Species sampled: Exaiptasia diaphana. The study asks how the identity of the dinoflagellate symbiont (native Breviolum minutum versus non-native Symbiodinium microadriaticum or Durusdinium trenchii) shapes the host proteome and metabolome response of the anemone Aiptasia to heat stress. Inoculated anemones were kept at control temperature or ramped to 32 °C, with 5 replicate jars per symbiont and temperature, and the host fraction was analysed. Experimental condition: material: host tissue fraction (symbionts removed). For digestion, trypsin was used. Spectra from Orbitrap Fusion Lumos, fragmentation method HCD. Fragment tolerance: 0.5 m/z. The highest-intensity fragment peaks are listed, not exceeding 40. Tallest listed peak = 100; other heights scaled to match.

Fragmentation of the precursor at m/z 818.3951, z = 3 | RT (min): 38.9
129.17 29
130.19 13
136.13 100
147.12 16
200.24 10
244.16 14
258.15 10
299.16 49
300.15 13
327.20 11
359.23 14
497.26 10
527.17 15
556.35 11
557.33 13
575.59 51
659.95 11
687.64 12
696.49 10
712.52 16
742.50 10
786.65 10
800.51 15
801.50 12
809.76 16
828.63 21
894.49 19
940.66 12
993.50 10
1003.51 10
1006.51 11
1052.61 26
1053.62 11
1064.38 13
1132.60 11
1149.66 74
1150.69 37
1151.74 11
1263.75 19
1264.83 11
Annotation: 136.13 (Y immonium); 1149.66 (y10); 575.59 (y10(2+)); 299.16 (a2); 1150.69 (y10 M+1); 129.17 (y1-H2O); 1052.61 (y9); 828.63 (y14(2+)); 1263.75 (y11); 147.12 (y1); 712.52 (y6); 1064.38 (y18(2+)); 557.33 (b4); 687.64 (y12-H2O(2+)); 327.20 (b2); 1053.62 (y9 M+1); 556.35 (y5); 1006.51 (y17(2+)); 1264.83 (y11 M+1); 696.49 (y12(2+)); 200.24 (y2-H2O)
Assignment: YYDDQLTYQNPPQDRPQLAK
Confidence in the match: 99%
Close rivals: none close
PTMs: none; Explained intensity: 70%; Cleavages seen: 11 of 19; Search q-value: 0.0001; Neutral mass: 2452.163 Da; Stretches of unproven order: Q5-L6, T7-Y8, P12-D14, P16-A19